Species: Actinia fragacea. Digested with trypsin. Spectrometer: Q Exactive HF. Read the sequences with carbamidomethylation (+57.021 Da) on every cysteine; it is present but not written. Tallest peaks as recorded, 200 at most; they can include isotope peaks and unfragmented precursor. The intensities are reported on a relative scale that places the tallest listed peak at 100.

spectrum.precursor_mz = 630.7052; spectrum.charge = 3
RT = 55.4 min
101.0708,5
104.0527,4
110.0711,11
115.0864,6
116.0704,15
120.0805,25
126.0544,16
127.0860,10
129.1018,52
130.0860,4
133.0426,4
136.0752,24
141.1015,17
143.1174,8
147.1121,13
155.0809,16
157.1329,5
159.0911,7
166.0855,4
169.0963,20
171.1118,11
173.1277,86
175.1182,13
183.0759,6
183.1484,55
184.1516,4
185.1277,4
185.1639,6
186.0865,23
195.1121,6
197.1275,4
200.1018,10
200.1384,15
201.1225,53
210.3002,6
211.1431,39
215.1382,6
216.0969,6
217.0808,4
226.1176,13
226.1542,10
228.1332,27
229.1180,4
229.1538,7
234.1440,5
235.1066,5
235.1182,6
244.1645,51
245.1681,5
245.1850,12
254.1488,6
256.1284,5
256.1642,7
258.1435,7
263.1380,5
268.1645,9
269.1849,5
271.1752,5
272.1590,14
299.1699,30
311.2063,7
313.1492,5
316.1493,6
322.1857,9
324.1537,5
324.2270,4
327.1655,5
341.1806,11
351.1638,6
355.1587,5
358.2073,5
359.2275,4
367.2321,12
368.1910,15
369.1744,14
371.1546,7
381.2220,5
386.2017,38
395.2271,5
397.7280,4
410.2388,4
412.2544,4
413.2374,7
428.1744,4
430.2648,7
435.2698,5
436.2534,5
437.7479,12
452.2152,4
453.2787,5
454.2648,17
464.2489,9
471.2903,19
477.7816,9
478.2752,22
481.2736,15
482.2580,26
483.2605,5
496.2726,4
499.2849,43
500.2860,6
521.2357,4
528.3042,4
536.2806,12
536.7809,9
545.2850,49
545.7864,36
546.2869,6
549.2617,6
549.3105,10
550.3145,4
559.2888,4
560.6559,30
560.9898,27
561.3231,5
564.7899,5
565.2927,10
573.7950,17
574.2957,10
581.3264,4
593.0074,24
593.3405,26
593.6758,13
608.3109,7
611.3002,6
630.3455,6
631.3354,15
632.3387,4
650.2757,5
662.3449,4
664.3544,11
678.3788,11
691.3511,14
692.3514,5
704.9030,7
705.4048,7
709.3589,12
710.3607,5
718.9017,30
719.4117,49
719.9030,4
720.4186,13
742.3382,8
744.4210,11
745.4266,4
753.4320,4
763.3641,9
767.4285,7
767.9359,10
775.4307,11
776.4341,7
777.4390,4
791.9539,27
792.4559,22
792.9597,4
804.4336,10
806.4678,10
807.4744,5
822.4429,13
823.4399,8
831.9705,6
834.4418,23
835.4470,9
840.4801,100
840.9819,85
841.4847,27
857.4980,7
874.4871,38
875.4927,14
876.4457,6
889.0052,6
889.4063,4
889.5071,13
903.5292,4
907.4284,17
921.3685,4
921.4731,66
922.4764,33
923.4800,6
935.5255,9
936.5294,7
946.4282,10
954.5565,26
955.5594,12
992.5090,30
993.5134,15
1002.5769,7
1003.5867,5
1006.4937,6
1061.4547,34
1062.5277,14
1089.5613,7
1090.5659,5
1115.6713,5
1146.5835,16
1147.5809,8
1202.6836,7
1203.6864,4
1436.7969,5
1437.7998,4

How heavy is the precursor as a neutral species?
With 1.00728 as the proton mass, (m/z − 1.00728) × 3 = 1889.094 Da.

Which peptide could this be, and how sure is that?
IPPPEQLLKPLWPHPK
Reliability: 99%

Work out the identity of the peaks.
y14++ at 840.4801, y14++ M+1 at 840.9819, a2 at 183.1484, y1-H2O at 129.1018, y2 at 244.1645, b2 at 211.1431, y7 at 874.4871, y14+++ at 560.6559, y14++ M+2 at 841.4847, y13++ at 791.9539, y14+++ M+1 at 560.9898, y15+++ M+1 at 593.3405, y15+++ at 593.0074, y13++ M+1 at 792.4559, y4 at 478.2752, PLWPH internal at 631.3354, y7 M+1 at 875.4927, y1 at 147.1121, y15+++ M+2 at 593.6758, y7++ at 437.7479, Imm-H at 110.0711, y5 at 664.3544, b7 at 775.4307, PPEQLL internal at 678.3788, PPEQL internal at 565.2927, y2-H2O at 226.1542, Imm-W at 159.0911, y8 at 1002.5769, b7 M+1 at 776.4341, y14-NH3++ at 831.9705, PPPEQ internal at 549.2617, y15++ at 889.0052, PEQ internal at 355.1587, y3 at 381.2220, y14+++ M+2 at 561.3231, y9 at 1115.6713, PPE internal at 324.1537, Imm-Q at 101.0708, y2 M+1 at 245.1681, y8 M+1 at 1003.5867, PPEQ internal at 452.2152, a2 M+1 at 184.1516, y13+++ at 528.3042, PEQLL internal at 581.3264, y1-NH3 at 130.0860, b7 M+2 at 777.4390, y13++ M+2 at 792.9597, b6 at 662.3449, PLWPH internal M+1 at 632.3387
Probable co-eluting peptide: IGPASDGLNIFR (2+, m/z 630.34): b2 at 171.1118, y1 at 175.1182, b3 at 268.1645, y2 at 322.1857, y3 at 435.2698, y4 at 549.3105, y6 at 719.4117, y7 at 834.4418, y8 at 921.4731, y9 at 992.5090, y10 at 1089.5613, y11 at 1146.5835